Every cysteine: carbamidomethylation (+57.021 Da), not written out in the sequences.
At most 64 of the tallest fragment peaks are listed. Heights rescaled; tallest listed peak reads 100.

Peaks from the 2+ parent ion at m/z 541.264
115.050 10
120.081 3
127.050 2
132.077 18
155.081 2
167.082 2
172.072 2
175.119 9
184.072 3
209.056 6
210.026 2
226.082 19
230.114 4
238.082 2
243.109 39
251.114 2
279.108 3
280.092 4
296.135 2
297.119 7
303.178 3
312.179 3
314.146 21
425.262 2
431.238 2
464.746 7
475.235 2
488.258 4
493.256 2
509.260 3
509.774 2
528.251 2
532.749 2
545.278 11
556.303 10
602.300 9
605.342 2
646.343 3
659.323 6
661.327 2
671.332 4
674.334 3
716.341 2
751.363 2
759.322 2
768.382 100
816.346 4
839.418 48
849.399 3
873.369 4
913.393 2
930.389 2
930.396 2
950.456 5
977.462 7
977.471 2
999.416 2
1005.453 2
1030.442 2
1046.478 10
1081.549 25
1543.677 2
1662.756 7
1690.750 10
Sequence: NQAPDMLHR (near certain, 99%)
Modified residues: none; Elemental formula: C44H72N16O14S; Intensity explained: 56%; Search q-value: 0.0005; Species: Homo sapiens; Neutral mass: 1080.513 Da; Cleavage: one end was not made by the enzyme; Order not fixed by the main ion series: N1-Q2
Assignments: y1 = 175.119; b2-NH3 = 226.082; b2 = 243.109; b3-H2O = 296.135; b3-NH3 = 297.119; y2 = 312.179; b3 = 314.146; y3 = 425.262; y8-H2O^2+ = 475.235; prec-NH3^2+ = 532.749; y4 = 556.303; y5 = 671.332; y6-NH3 = 751.363; y6 = 768.382; y7 = 839.418; y8-NH3 = 950.456

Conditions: The sample comes from Homo sapiens. Sample details: strain: HEK293T; material: cell lysate immunoprecipitate; genotype: overexpression of tagged ZMYND8, ubiquitin and SPOP. The proteins underwent trypsin digestion. Source instrument: LTQ Orbitrap Elite. These are deconvoluted peaks, so an ion of higher charge, the precursor included, can appear at its 1+ m/z.